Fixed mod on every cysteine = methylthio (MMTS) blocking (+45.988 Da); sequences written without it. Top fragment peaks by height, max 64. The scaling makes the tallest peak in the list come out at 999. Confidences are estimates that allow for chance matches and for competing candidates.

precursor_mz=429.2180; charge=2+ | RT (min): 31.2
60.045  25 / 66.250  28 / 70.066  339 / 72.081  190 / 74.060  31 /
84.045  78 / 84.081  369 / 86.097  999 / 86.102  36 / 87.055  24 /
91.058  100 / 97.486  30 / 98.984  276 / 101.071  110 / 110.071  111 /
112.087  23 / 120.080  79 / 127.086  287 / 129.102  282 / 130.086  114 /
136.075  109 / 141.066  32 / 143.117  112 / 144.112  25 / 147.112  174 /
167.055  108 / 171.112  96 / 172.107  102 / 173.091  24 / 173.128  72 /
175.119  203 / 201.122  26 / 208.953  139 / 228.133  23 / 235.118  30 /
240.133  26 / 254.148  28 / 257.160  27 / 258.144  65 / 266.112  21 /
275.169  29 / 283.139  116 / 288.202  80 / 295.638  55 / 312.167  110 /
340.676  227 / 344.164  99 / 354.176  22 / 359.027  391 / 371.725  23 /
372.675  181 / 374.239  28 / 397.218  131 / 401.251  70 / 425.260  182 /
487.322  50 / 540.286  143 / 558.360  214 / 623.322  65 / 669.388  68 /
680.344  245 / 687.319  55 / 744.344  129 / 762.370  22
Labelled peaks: 175.12 (y1 +R); 288.20 (y2 +L); 425.26 (y3 +H); 540.29 (y4 +D); 687.32 (y5 +M(ox)); 344.16 (y5^2+); 744.34 (y6 +G); 372.68 (y6^2+); 171.11 (b2 +LG); 623.32 (y5-CH4SO); 312.17 (y5-CH4SO^2+); 680.34 (y6-CH4SO); 340.68 (y6-CH4SO^2+); 254.15 (b3-CH4SO); 143.12 (a2); 397.22 (p-CH4SO^2+); 86.10 (immonium L/I); 110.07 (immonium H); 112.09 (immonium R-NH3)
Possible sequences:
- LGM(ox)DHLR (firm)
Monoisotopic mass: 856.4225 Da | Mass error: -1.3 ppm | Matched intensity: 42% | Cleavages seen: 6 of 6 | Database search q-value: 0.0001 | Protein's organism: Saccharomyces cerevisiae | Precursor neutral mass: 856.421 Da | Order not shown by the fragments: none

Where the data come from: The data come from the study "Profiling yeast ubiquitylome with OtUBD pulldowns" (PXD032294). The sample material stems from Saccharomyces cerevisiae. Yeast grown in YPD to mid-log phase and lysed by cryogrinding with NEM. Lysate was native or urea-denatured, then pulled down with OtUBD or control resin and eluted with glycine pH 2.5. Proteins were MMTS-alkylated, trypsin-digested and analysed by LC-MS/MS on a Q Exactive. Sample conditions: material: whole cell lysate, affinity pulldown eluate; medium: YPD; time: mid-exponential phase. Proteins were proteolysed with trypsin. The instrument was Q Exactive.